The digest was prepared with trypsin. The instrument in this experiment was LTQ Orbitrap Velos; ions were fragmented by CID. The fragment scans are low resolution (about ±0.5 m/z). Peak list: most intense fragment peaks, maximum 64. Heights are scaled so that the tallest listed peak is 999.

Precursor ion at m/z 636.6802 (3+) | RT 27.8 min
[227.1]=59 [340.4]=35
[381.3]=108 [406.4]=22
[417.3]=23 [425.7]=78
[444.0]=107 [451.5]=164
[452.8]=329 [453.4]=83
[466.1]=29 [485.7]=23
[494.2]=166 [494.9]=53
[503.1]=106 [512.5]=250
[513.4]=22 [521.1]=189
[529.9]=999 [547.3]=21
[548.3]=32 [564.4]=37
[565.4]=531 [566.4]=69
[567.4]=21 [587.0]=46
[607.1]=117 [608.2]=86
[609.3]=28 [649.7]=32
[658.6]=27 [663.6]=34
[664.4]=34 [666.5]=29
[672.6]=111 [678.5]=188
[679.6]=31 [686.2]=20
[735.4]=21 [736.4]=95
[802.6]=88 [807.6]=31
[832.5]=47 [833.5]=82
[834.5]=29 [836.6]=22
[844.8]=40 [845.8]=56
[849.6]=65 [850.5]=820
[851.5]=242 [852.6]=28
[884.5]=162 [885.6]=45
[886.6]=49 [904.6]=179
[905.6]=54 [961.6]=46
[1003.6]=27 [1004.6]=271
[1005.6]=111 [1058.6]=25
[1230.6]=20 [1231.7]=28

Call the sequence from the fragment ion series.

From precursor m/z 636.6802 and charge 3+, the neutral mass comes to 1907.019 Da.

y series, C-terminal residue first, counted from water plus a proton (19.018):
y1 451.5: +432.5 = K(+304.21)
y2 565.4: +113.9 = N
y3 678.5: +113.1 = L/I
y4 807.6: +129.1 = E
y5 904.6: +97.0 = P
y6 961.6: +57.0 = G
y7 1058.6: +97.0 = P
Difference between MH+ and the last y ion: 849.4 = possibly K(+304.21) + L/I, after taking off the terminal +304.21

b fragments, read from the N-terminus, starting with one proton (1.007):
b1 406.4: +405.4 = T with the terminal +304.21
b ion 736.4: +330.0 = a gap that this step does not resolve
b ion 850.5: +114.1 = N
b ion 1004.6: +154.1 = possibly G + P
b ion 1230.6: +226.0 = possibly E + P, or L/I + L/I
From the final b ion to the full peptide (MH+, water subtracted): 659.4 = a gap that this step does not resolve

Result: (itraq8)-T<330.0>NPGPELNK(itraq8), incomplete where a mass is shown. Leu and Ile weigh the same, so both are written L.

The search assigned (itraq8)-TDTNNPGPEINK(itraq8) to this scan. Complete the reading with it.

330.0: DTN, 330.118 by calculation
Whole peptide: calculated 1907.021 Da, measured 1907.019.

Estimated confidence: almost certain
Interpreted peaks: 529.9 y7^2 | 850.5 b5 | 565.4 y2 | 452.8 y5^2 | 1004.6 b7 | 851.5 b5 iso1 | 521.1 y7-H2O^2 | 678.5 y3 | 904.6 y5 | 451.5 y1 | 607.1 b9-H2O^2 | 1005.6 b7 iso1 | 672.6 b10^2 | 503.1 b7^2 | 736.4 b4 | 833.5 b5-NH3 | 566.4 y2 iso1 | 905.6 y5 iso1 | 886.6 y5-H2O | 832.5 b5-H2O | 961.6 y6 | 587.0 y8^2 | 679.6 y3 iso1 | 807.6 y4 | 834.5 b5-NH3 iso1 | 1058.6 y7 | 406.4 b1 | 1230.6 b9